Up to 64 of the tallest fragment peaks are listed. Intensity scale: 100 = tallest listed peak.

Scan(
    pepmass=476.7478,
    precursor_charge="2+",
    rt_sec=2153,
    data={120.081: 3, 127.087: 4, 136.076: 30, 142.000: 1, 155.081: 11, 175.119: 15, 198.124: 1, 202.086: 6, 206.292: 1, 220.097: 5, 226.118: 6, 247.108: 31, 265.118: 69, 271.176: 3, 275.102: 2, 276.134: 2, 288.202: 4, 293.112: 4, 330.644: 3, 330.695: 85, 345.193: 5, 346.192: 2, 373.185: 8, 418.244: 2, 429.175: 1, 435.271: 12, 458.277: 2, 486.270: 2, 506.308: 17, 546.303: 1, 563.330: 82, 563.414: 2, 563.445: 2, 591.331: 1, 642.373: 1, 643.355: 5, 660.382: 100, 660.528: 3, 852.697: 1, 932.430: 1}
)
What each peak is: 120.081 -> Imm-F | 127.087 -> internal PG-CO | 136.076 -> Imm-Y | 155.081 -> internal PG | 175.119 -> y1 | 226.118 -> internal PGA | 265.118 -> a2 | 271.176 -> y2-NH3 | 275.102 -> b2-H2O | 276.134 -> internal GAF | 288.202 -> y2 | 293.112 -> b2 | 330.695 -> y6++ | 373.185 -> internal PGAF | 418.244 -> y3-NH3 | 429.175 -> b4-H2O | 435.271 -> y3 | 486.270 -> internal PGAFI | 506.308 -> y4 | 546.303 -> y5-NH3 | 563.330 -> y5 | 643.355 -> y6-NH3 | 660.382 -> y6
Hits: {"EYPGAFIR": "99%"}
Modifications: none
Mass error: -0.4 ppm
Intensity explained: 87%
Observed mass: 951.481 Da
Order taken from the database: E1-Y2

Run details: Species of origin: Arabidopsis thaliana. Proteins were digested with trypsin. Run on Orbitrap Exploris 480, fragmented with HCD.